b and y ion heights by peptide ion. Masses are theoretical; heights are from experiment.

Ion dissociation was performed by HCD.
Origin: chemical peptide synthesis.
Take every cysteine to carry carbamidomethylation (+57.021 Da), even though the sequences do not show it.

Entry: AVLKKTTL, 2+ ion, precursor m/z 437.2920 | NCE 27
132.102=10 "y1"
171.113=69 "b2"
233.150=12 "y2"
284.197=8 "b3"
295.697=2 "y5²⁺"
321.221=2 "b6²⁺"
334.197=1 "y3"
352.239=100 "y6²⁺"
371.745=8 "b7²⁺"
401.773=42 "y7²⁺"
412.292=1 "b4"
462.292=25 "y4"
540.387=5 "b5"
590.387=46 "y5"
641.434=9 "b6"
703.471=97 "y6"
742.482=4 "b7"
802.540=2 "y7"

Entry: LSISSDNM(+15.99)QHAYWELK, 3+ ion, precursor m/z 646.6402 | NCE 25
147.113=2 "y1"
201.123=32 "b2"
260.197=6 "y2"
401.239=4 "b4"
575.319=2 "y4"
611.290=2 "y9²⁺"
668.311=5 "y10²⁺"
725.825=8 "y11²⁺"
769.341=31 "y12²⁺"
809.419=3 "y6"
812.857=100 "y13²⁺"
869.399=51 "y14²⁺"
912.915=50 "y15²⁺"
1074.537=1 "y8"

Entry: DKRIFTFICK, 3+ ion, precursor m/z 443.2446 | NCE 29
147.113=54 "y1"
200.619=4 "b3²⁺"
210.617=3 "y3²⁺"
244.129=3 "b2"
257.161=3 "b4²⁺"
284.152=16 "y4²⁺"
307.143=100 "y2"
330.695=22 "b5²⁺"
334.675=5 "y5²⁺"
381.219=19 "b6²⁺"
400.230=13 "b3"
420.228=84 "y3"
454.753=26 "b7²⁺"
511.295=14 "b8²⁺"
513.314=15 "b4"
542.802=34 "y8²⁺"
567.296=82 "y4"
591.310=8 "b9²⁺"
606.850=10 "y9²⁺"
660.383=19 "b5"
668.344=60 "y5"
761.430=9 "b6"
815.412=8 "y6"
908.499=16 "b7"
928.496=2 "y7"
1021.583=5 "b8"

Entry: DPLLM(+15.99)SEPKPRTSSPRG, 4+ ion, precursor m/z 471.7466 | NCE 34
213.087=13 "b2"
326.171=8 "b3"
361.540=16 "y10³⁺"
427.560=3 "b11³⁺"
429.233=30 "y8²⁺"
433.565=5 "y12³⁺"
439.255=3 "b4"
461.243=14 "b12³⁺"
482.577=21 "y13³⁺"
493.281=7 "y9²⁺"
503.257=1 "y5"
514.260=3 "b9²⁺"
520.272=31 "y14³⁺"
541.807=100 "y10²⁺"
557.966=11 "y15³⁺"
590.317=5 "y16³⁺"
606.328=8 "y11²⁺"
640.837=4 "b11²⁺"
649.844=63 "y12²⁺"
673.323=2 "b6"
691.361=31 "b12²⁺"
723.362=32 "y13²⁺"
779.904=5 "y14²⁺"

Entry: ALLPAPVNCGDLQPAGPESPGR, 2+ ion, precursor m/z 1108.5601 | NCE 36
175.119=4 "y1"
185.128=24 "b2"
298.213=5 "b3"
329.193=19 "y3"
395.265=3 "b4"
416.225=19 "y4"
545.268=2 "y5"
642.321=14 "y6"
699.342=22 "y7"
770.379=7 "y8"
867.432=100 "y9"
875.912=3 "y17²⁺"
995.490=12 "y10"
1108.575=31 "y11"
1223.601=4 "y12"
1280.623=14 "y13"
1440.654=12 "y14"
1554.697=15 "y15"
1653.765=4 "y16"
1750.818=13 "y17"
1821.855=3 "y18"
1918.908=7 "y19"

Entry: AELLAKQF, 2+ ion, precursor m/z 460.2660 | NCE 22
166.086=22 "y1"
201.087=100 "b2"
294.145=11 "y2"
303.684=1 "y5²⁺"
314.171=55 "b3"
360.226=26 "y6²⁺"
377.727=5 "b7²⁺"
422.240=17 "y3"
424.747=3 "y7²⁺"
427.255=13 "b4"
493.277=64 "y4"
498.292=9 "b5"
606.361=58 "y5"
626.387=5 "b6"
719.445=71 "y6"
754.446=17 "b7"
848.488=2 "y7"

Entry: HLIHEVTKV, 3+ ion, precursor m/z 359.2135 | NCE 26
118.086=51 "y1"
246.181=19 "y2"
251.150=100 "b2"
315.672=61 "b5²⁺"
347.229=26 "y3"
356.703=14 "y6²⁺"
364.234=41 "b3"
365.206=24 "b6²⁺"
415.730=16 "b7²⁺"
446.297=16 "y4"
469.787=12 "y8²⁺"
479.777=9 "b8²⁺"
501.293=25 "b4"
575.340=20 "y5"
630.336=15 "b5"
729.404=16 "b6"
830.452=9 "b7"

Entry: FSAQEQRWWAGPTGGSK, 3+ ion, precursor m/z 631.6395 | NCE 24
147.113=2 "y1"
235.108=21 "b2"
273.648=4 "y6²⁺"
302.158=2 "y7²⁺"
306.145=1 "b3"
337.677=3 "y8²⁺"
348.188=2 "y4"
424.206=6 "b7²⁺"
430.717=1 "y9²⁺"
434.203=5 "b4"
517.246=8 "b8²⁺"
523.756=1 "y10²⁺"
546.288=11 "y6"
563.246=3 "b5"
601.807=13 "y11²⁺"
603.310=40 "y7"
610.286=17 "b9²⁺"
645.804=12 "b10²⁺"
665.836=22 "y12²⁺"
674.347=51 "y8"
691.305=2 "b6"
730.357=47 "y13²⁺"
794.387=41 "y14²⁺"
829.905=100 "y15²⁺"
847.406=5 "b7"
860.426=12 "y9"
873.421=64 "y16²⁺"
1033.485=6 "b8"
1046.505=5 "y10"
1219.564=2 "b9"

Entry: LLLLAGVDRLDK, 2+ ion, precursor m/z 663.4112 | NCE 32
147.113=7 "y1"
227.175=100 "b2"
262.140=4 "y2"
340.259=53 "b3"
375.224=1 "y3"
401.725=1 "y7²⁺"
437.243=8 "y8²⁺"
453.344=6 "b4"
493.785=15 "y9²⁺"
524.381=2 "b5"
531.325=9 "y4"
550.327=28 "y10²⁺"
606.869=9 "y11²⁺"
646.352=8 "y5"
802.442=61 "y7"
873.479=83 "y8"
951.599=2 "b9"
986.563=45 "y9"
1064.683=1 "b10"
1099.647=29 "y10"
1179.710=5 "b11"
1212.731=1 "y11"

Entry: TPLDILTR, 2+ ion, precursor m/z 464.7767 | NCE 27
175.119=3 "y1"
199.108=15 "b2"
276.167=4 "y2"
312.192=6 "b3"
365.727=2 "y6²⁺"
389.251=12 "y3"
414.253=100 "y7²⁺"
427.219=7 "b4"
502.335=18 "y4"
540.303=2 "b5"
617.362=48 "y5"
730.446=43 "y6"
827.499=8 "y7"

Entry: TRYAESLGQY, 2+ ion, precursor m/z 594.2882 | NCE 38
182.081=55 "y1"
258.156=12 "b2"
310.140=4 "y2"
354.669=3 "b6²⁺"
421.219=6 "b3"
492.257=10 "b4"
621.299=46 "b5"
708.331=100 "b6"
821.415=37 "b7"
878.437=49 "b8"
1006.495=21 "b9"